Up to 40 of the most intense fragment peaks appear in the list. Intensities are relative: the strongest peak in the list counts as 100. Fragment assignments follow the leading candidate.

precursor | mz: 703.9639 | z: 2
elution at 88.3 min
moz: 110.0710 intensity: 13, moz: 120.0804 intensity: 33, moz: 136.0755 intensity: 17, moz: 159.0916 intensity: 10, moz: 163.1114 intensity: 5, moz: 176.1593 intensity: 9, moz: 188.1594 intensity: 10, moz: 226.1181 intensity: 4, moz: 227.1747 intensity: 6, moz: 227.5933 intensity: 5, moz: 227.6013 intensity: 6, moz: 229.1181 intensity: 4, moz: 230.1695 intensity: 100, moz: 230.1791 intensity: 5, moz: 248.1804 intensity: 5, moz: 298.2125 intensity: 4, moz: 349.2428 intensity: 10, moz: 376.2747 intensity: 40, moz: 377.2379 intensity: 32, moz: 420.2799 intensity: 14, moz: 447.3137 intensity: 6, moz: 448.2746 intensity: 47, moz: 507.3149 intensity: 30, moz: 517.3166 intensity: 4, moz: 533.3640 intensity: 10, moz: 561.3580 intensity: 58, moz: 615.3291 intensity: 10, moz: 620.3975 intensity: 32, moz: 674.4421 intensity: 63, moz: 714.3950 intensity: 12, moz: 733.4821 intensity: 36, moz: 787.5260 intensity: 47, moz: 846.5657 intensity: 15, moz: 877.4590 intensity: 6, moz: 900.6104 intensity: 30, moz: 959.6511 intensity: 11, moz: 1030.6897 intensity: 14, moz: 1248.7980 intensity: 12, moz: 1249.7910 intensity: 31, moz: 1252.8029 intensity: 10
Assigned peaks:
ion	m/z
y1	376.2747
y2	507.3149
y3	620.3975
y4	733.4821
y5	846.5657
y6	959.6511
y7	1030.6897
b1	377.2379
b2	448.2746
b3	561.3580
b4	674.4421
b5	787.5260
b6	900.6104
a1	349.2428
a2	420.2799
a3	533.3640
internal LL	227.1747
internal ALL	298.2125
imm. F	120.0804
cleaved tag	230.1695
Likeliest peptide: [TMT6plex]-FALLLLMK[TMT6plex]
Posterior probability: 99%
PTMs: a TMT 6/10/11-plex tag on the N-terminus and a TMT 6/10/11-plex tag on K8
Elemental formula: C63[13C]8H121N11[15N]2O13S
Theoretical neutral mass: 1405.9137 Da
Precursor mass error: -0.3 ppm
Bonds covered: 7 of 7
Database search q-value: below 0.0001
Observed mass: 1405.913 Da
Residues whose order the peaks leave open: none

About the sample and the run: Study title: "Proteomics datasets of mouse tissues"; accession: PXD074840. Derived from Mus musculus. Tissue-resolved proteome and N-glycoproteome atlas of adult male and female C57BL/6N mice across many tissues. Each tissue was analysed as a TMT 11-plex set of five males and five females plus a pooled reference. Sample conditions: strain: C57BL/6N; sex: male and female mixed in TMT set. The digestion used trypsin. The fragmentation method was HCD, and the measurements were made on Orbitrap Exploris 240.